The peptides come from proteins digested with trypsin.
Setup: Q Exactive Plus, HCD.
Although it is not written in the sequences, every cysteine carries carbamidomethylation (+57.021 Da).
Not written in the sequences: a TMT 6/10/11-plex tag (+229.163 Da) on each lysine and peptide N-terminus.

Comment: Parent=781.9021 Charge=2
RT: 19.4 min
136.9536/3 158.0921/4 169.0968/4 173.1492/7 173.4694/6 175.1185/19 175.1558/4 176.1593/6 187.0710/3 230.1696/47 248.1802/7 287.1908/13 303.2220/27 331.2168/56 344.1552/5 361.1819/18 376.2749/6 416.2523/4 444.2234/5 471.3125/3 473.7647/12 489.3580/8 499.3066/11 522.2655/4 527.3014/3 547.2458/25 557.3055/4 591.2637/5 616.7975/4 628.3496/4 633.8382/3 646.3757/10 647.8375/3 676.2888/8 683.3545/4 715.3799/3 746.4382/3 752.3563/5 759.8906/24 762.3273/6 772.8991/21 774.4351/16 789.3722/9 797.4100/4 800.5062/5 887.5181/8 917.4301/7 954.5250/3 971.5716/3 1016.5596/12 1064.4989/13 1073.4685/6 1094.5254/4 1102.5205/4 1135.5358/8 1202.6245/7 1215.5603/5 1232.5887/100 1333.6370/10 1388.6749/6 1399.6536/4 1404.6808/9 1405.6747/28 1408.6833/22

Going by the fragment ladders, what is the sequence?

Neutral mass 1561.790 Da (precursor m/z 781.9021, 2+).

From the C-terminus, the y series, with water plus one proton (19.018) as its origin:
y1 175.1185: +156.1007 = R
y ion 361.1819: +186.0634 = tentatively W, or A + D, or E + G, order unknown
y ion 547.2458: +186.0639 = tentatively W, or A + D, or E + G, order unknown
y ion 676.2888: +129.0430 = E
y ion 789.3722: +113.0834 = L/I
y ion 917.4301: +128.0579 = Q
y ion 1064.4989: +147.0688 = F
y ion 1135.5358: +71.0369 = A
y ion 1232.5887: +97.0529 = P
From the end of the y ladder to the whole peptide (MH+): 330.21 = T with the terminal +229.16

b series, N-terminal end first, starting from the mass of a proton (1.007):
b1 331.2168: +330.2095 = T with the terminal +229.16
b3 499.3066: +168.0898 = tentatively A + P, order unknown
b4 646.3757: +147.0691 = F
b5 774.4351: +128.0594 = Q
b6 887.5181: +113.0830 = L/I
b7 1016.5596: +129.0415 = E
b ion 1202.6245: +186.0649 = tentatively W, or A + D, or E + G, order unknown
b ion 1388.6749: +186.0504 = tentatively A + D, or E + G, order unknown
Taking water and the last b ion from MH+ leaves 156.11 = R

Reading, N- to C-terminus: TPAFQLE(186.0649 Da)(186.0504 Da)R (unresolved stretches are given as masses). Each L may be isoleucine.

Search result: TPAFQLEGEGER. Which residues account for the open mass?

186.0649: GE, 186.064 by calculation
186.0504: GE, 186.064 by calculation
The whole peptide comes to 1561.794 Da, against 1561.790 measured.

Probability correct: 99%
Labelled peaks: 175.1185 is y1, 361.1819 is y3, 547.2458 is y5, 676.2888 is y6, 789.3722 is y7, 917.4301 is y8, 1064.4989 is y9, 1135.5358 is y10, 1232.5887 is y11, 616.7975 is y11^2, 331.2168 is b1, 499.3066 is b3, 646.3757 is b4, 774.4351 is b5, 887.5181 is b6, 1016.5596 is b7, 1202.6245 is b9, 1388.6749 is b11, 158.0921 is y1-17, 344.1552 is y3-17, 1215.5603 is y11-17, 303.2220 is a1, 471.3125 is a3, 746.4382 is a5, 772.8991 is parent-18^2, 169.0968 is internal-PA, 187.0710 is internal-EG, 444.2234 is internal-PAFQ, 557.3055 is internal-PAFQL, 230.1696 is whole tag